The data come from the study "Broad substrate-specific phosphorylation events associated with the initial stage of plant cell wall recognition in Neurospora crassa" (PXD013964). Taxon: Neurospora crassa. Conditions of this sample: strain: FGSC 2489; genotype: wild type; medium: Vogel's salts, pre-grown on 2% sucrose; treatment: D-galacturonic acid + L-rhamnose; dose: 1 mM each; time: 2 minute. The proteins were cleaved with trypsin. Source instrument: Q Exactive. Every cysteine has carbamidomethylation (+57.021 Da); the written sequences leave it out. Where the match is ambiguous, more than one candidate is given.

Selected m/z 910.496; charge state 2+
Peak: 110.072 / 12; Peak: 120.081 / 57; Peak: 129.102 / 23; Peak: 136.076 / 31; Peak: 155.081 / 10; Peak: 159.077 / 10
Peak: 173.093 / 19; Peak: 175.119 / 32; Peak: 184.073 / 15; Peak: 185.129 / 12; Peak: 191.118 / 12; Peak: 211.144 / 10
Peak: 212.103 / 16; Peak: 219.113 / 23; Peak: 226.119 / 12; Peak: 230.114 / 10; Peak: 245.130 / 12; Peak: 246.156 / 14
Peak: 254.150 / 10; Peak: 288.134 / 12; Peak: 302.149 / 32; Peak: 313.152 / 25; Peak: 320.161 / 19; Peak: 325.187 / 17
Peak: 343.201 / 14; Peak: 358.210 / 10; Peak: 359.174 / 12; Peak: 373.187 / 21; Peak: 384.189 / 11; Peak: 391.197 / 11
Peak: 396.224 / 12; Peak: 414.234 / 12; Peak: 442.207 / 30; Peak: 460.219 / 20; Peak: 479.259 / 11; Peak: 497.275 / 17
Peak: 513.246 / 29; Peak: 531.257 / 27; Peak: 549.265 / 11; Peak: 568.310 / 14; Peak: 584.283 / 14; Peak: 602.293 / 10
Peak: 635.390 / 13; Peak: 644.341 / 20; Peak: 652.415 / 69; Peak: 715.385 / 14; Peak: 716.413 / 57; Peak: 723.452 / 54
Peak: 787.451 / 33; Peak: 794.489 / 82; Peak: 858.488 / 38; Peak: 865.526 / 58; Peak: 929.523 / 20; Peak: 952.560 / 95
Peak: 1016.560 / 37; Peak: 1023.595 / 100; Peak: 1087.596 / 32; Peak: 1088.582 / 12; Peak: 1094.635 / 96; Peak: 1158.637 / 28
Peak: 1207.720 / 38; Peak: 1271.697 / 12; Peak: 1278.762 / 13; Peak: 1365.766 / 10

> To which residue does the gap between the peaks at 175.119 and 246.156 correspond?
The step is 71.037; alanine (A) has residue mass 71.037 and matches it.

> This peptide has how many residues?
A total of 19 residues.

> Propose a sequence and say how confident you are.
#1 FATASALAASAAAPLLM[Oxidation]AR (90%)

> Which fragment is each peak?
imm F (120.081) | y1 (175.119) | a2 (191.118) | ASA-H2O internal (212.103) | b2 (219.113) | ASA internal (230.114) | y2 (246.156) | b3-H2O (302.149) | b3 (320.161) | b4-H2O (373.187) | b4 (391.197) | b5-H2O (460.219) | b6-H2O (531.257) | b6 (549.265) | b7-H2O (644.341) | y6-CH4SO (652.415) | y6 (716.413) | y7-CH4SO (723.452) | y7 (787.451) | y8-CH4SO (794.489) | y8 (858.488) | y9-CH4SO (865.526) | y9 (929.523) | y10-CH4SO (952.560) | y10 (1016.560) | y11-CH4SO (1023.595) | y11 (1087.596) | y12-CH4SO (1094.635) | y12 (1158.637) | y13-CH4SO (1207.720) | y14-CH4SO (1278.762)

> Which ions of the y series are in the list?
y1, y2, y6, y7, y8, y9, y10, y11 and y12.

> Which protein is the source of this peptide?
60S ribosomal protein L4-A (NCU03757, Q1K7B7), residues 121 to 139.

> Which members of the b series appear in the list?
b2, b3, b4 and b6.